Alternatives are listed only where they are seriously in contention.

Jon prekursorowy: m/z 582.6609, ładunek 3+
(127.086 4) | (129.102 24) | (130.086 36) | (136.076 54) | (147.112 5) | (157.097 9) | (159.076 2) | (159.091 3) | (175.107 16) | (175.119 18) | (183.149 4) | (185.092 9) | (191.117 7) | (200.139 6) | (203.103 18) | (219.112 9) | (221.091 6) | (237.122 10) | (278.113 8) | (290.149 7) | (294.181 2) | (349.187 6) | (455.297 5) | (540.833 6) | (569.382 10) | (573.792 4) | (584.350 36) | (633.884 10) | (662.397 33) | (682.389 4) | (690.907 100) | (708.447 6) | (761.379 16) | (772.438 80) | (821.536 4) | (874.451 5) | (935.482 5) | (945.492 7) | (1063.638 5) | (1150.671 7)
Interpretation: TTYGGVSGNAIRPIALR - 0.99
Mods: none | Molecular formula: C76H128N24O23 | Error: +1.4 ppm | Intensity explained: 76% | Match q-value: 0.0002 | From protein: Dihydropyrimidine dehydrogenase [NADP(+)] (DPMN_064055, A0A9D4CCY5) | Taxon: Dreissena polymorpha | Stretches of unproven order: G8-R12, P13-L16
Assigned peaks: 175.119 is y1, 569.382 is y5, 540.833 is y10++, 584.350 is y11++, 633.884 is y12++, 662.397 is y13++, 690.907 is y14++, 772.438 is y15++, 203.103 is b2, 708.447 is y6-NH3, 821.536 is y7-NH3, 1063.638 is y10-NH3, 1150.671 is y11-NH3, 682.389 is y14-NH3++, 185.092 is b2-H2O, 175.107 is a2, 129.102 is internal GV-CO, 157.097 is internal GV, 221.091 is internal YG, 278.113 is internal YGG, 136.076 is Y immonium

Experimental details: Species sampled: Dreissena polymorpha. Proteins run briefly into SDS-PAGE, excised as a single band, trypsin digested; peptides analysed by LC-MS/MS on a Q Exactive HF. Proteins were digested with trypsin.